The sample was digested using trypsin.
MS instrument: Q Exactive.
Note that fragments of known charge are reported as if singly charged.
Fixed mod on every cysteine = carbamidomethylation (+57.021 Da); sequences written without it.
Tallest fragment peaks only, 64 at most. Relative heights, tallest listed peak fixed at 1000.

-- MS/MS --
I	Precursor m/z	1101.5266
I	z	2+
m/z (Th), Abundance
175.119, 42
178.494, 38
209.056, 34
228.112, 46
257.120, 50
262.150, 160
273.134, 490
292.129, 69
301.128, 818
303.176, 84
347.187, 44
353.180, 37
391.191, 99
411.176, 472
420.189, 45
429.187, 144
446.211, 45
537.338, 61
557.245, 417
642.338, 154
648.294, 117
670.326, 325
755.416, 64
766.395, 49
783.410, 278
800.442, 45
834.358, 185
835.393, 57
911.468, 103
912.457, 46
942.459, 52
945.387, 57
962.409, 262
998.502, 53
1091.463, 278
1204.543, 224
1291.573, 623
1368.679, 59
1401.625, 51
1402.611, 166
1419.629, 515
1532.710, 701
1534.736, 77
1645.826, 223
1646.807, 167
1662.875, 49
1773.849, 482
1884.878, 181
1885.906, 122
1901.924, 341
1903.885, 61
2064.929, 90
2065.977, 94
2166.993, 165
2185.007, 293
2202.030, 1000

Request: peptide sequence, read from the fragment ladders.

The neutral mass of the precursor (m/z 1101.5266, 2+) is 2201.039 Da.

y series | from C-terminus | start H2O + H+ (19.018):
y1 175.119: +156.101 = R
y2 262.150: +87.031 = S
y3 391.191: +129.041 = E
y5 648.294: +257.103 = possibly A + W, or C(+57.02) + P, or E + Q
y? 834.358: +186.064 = possibly W, or A + D, or E + G
y? 962.409: +128.051 = Q
y? 1091.463: +129.054 = E
y? 1204.543: +113.080 = L/I
y? 1291.573: +87.030 = S
y? 1419.629: +128.056 = Q
y? 1532.710: +113.081 = L/I
y? 1773.849: +241.139 = possibly L/I + Q
y? 1901.924: +128.075 = Q
MH+ - last y ion: 300.12 = possibly H + Y, or N + W

b series read N-terminus first; origin at a proton (1.007):
b2 301.128: +300.121 = possibly H + Y, or N + W
b3 429.187: +128.059 = Q
b4 557.245: +128.058 = Q
b5 670.326: +113.081 = L/I
b6 783.410: +113.084 = L/I
b7 911.468: +128.058 = Q
b8 998.502: +87.034 = S
b? 1368.679: +370.177 = a gap of unknown composition

Putting the steps together: [300.121 Da]QQLLQSLEQ[186.064 Da][257.103 Da]ESR. This is not a full sequence. L stands for leucine or isoleucine, which have the same mass.

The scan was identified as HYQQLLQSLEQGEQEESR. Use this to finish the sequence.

The gap of 300.121 is HY, calculated 300.122.
The gap of 186.064 is GE, calculated 186.064.
The gap of 257.103 is QE, calculated 257.101.
Total: 2201.035 Da calculated, 2201.039 Da from the precursor.

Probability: 99%
What each peak is:
2202.030 → precursor+
301.128 → b2+
1532.710 → y13+
1291.573 → y11+
1419.629 → y12+
273.134 → a2+
1773.849 → y15+
411.176 → b3-H2O+
557.245 → b4+
1901.924 → y16+
670.326 → b5+
783.410 → b6+
1091.463 → y9+
962.409 → y8+
1204.543 → y10+
834.358 → y7+
1884.878 → y16-NH3+
1402.611 → y12-NH3+
262.150 → y2+
642.338 → a5+
429.187 → b3+
648.294 → y5+
911.468 → b7+
391.191 → y3+
292.129 → int YQ
755.416 → a6+
1368.679 → b11+
945.387 → y8-NH3+
998.502 → b8+
942.459 → y16-H2O++
1401.625 → y12-H2O+
766.395 → b6-NH3+
420.189 → int YQQ
175.119 → y1+